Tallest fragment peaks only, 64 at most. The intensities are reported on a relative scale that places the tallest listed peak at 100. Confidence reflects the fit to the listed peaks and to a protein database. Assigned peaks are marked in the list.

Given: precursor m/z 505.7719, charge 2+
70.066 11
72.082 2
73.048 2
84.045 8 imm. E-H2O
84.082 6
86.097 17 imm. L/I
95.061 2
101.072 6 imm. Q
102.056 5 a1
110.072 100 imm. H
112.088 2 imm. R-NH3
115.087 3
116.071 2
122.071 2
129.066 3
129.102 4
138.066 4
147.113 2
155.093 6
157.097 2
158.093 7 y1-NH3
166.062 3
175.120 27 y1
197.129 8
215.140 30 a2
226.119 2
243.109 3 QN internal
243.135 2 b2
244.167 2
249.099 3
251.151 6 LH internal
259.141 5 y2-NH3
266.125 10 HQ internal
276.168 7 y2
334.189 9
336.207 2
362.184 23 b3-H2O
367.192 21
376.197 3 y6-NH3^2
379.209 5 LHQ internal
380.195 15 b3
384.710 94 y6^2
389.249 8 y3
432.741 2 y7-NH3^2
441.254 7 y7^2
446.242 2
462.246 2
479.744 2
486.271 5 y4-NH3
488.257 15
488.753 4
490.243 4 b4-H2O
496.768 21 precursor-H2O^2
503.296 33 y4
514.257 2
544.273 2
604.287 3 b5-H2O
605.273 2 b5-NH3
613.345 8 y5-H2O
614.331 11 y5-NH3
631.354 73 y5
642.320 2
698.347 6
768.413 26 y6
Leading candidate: ELHQNLTR - secure, 99%
Matched intensity: 81% | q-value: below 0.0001 | Organism: Gibberella zeae | Measured neutral mass: 1009.529 Da | Residues whose order the peaks leave open: none

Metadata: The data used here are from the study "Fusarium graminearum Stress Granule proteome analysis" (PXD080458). The specimen is from Fusarium graminearum. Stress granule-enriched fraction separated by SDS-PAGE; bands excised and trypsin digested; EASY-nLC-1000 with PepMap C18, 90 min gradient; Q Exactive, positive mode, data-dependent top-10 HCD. Sample conditions: extract: stress granule-enriched fraction. The sample was digested using trypsin. Instrument of acquisition: Q Exactive.